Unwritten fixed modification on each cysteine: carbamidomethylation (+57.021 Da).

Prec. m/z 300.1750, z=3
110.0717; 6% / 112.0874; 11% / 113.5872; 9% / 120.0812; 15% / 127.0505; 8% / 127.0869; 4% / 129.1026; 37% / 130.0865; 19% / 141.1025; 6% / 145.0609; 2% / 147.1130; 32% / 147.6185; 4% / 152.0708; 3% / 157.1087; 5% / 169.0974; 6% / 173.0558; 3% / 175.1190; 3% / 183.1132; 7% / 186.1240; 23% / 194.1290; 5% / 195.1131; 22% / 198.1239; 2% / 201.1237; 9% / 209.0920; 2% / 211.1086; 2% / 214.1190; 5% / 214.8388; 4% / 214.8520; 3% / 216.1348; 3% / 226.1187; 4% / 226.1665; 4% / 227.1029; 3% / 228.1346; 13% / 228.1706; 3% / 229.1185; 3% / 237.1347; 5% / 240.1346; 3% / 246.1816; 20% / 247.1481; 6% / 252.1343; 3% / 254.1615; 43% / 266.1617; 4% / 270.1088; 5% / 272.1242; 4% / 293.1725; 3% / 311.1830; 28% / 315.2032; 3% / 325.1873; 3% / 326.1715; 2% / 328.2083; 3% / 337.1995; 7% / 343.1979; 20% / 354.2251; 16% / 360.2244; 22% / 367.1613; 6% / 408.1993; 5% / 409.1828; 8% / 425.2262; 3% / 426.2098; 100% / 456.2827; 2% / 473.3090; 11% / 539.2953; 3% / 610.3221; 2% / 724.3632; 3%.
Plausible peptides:
1. RPGDLNVK, 99%
Modifications: none | Calculated mass: 897.5032 Da | Error: -0.0 ppm | Backbone bonds with an ion: 6 of 7 | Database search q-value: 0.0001 | From protein: SWI/SNF-related matrix-associated actin-dependent regulator of chromatin subfamily D member 2 (SMARCD2, Q92925) | Residues: 290-297 | Residues whose order the peaks leave open: R1-P2
Matched peaks: Imm-R-NH3 at 112.09, y(1)-H2O at 129.10, y(1)-NH3 at 130.09, internal-GD-CO at 145.06, y(1) at 147.11, internal-GD at 173.06, internal-NV-CO at 186.12, internal-DL-CO at 201.12, internal-NV at 214.12, a(2) at 226.17, internal-LN at 228.13, y(2)-H2O at 228.17, internal-DL at 229.12, b(2)-NH3 at 237.13, y(2) at 246.18, b(2) at 254.16, internal-PGD at 270.11, b(3)-H2O at 293.17, b(3) at 311.18, y(3)-NH3 at 343.20, y(3) at 360.22, b(4)-H2O at 408.20, b(4)-NH3 at 409.18, b(4) at 426.21, y(4)-NH3 at 456.28, y(4) at 473.31, b(5) at 539.30

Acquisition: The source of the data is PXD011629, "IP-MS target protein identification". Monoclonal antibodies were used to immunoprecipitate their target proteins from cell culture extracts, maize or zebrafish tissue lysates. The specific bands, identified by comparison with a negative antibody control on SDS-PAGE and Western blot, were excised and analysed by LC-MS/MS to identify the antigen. Conditions of this sample: material: SDS-PAGE gel band of immunoprecipitate; treatment: immunoprecipitation with monoclonal antibody; extract: antibody pull-down, in-gel digest. Peptides were generated by digestion with trypsin. Fragmentation | HCD.